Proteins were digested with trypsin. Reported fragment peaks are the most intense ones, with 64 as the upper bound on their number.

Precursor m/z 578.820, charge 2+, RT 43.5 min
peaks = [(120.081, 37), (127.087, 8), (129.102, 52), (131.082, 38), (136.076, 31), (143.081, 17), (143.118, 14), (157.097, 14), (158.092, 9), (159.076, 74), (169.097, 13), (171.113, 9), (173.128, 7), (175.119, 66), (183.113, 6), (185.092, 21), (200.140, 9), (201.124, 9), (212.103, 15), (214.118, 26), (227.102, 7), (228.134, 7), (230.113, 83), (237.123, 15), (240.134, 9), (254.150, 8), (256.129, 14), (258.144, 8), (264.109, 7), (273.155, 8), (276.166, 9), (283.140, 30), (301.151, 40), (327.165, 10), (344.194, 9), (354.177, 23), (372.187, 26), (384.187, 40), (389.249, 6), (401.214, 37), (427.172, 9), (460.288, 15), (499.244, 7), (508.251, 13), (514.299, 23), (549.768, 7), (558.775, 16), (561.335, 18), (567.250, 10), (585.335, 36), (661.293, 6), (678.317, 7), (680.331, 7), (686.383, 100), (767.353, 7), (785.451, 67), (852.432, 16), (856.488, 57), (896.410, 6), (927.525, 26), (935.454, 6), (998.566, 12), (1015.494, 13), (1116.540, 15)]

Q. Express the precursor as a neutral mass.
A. Using (m/z − 1.00728) × 2, the mass is 1155.625 Da.

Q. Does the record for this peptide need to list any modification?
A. The answer is no.

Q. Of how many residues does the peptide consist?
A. The peptide has 12 residues.

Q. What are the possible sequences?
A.
- SAAAAVTALPER | 0.99

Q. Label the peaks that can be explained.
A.
y1: 175.119
y3: 401.214
y4: 514.299
y5: 585.335
y6: 686.383
y7: 785.451
y8: 856.488
y9: 927.525
y10: 998.566
b2: 159.076
b3: 230.113
b4: 301.151
b5: 372.187
y1-NH3: 158.092
y3-NH3: 384.187
b3-H2O: 212.103
b4-H2O: 283.140
b5-H2O: 354.177
a2: 131.082
a4: 273.155
a5: 344.194
int AA: 143.081
int AV-CO: 143.118
int AV: 171.113
int VT-CO: 173.128
int VT-H2O: 183.113
int VT: 201.124
int AAA: 214.118
int PE: 227.102

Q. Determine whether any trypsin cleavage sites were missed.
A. No missed cleavages.

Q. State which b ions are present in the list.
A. b2, b3, b4 and b5.

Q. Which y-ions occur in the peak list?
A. y1, y3, y4, y5, y6, y7, y8, y9 and y10.

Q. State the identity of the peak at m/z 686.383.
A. m/z 686.383: y6, the last 6 residues (TALPER), charge 1+.